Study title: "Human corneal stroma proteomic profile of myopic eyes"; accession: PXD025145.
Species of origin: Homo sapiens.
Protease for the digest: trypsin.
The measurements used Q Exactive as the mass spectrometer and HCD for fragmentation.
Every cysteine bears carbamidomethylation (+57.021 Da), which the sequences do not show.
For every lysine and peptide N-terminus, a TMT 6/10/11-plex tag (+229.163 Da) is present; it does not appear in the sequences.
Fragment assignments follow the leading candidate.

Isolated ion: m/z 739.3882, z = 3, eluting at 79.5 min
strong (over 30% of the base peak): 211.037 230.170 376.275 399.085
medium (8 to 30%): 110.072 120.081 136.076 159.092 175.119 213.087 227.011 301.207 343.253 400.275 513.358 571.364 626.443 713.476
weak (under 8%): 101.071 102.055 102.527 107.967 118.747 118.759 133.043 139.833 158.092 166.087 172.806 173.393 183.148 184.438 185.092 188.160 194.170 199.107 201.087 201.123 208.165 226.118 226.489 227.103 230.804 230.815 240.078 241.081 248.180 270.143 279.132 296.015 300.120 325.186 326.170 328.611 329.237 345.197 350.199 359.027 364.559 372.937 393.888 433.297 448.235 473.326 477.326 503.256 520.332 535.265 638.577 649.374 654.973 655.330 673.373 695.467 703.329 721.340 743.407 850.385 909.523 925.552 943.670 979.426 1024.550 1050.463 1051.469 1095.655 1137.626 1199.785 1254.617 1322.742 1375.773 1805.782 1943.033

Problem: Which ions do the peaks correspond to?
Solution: 175.119 y1, 448.235 y3, 535.265 y4, 721.340 y5, 850.385 y6, 979.426 y7, 1050.463 y8, 301.207 b1, 400.275 b2, 513.358 b3, 626.443 b4, 713.476 b5, 925.552 b7, 158.092 y1-NH3, 703.329 y5-H2O, 695.467 b5-H2O, 300.120 SPD internal, 326.170 PDL internal, 101.071 imm Q, 102.055 imm E, 133.043 imm C(cam), 159.092 imm W, 230.170 intact tag, 1051.469 y8 iso1

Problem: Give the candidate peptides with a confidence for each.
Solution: AVLLSPDLQAEEWSCLR, 99%

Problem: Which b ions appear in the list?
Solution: b1, b2, b3, b4, b5 and b7.

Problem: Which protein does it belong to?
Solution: MAM domain-containing protein 2 (MAMDC2, Q7Z304), residues 66 to 82.

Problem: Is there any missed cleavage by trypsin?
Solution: Zero missed sites.

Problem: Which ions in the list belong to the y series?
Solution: y1, y3, y4, y5, y6, y7 and y8.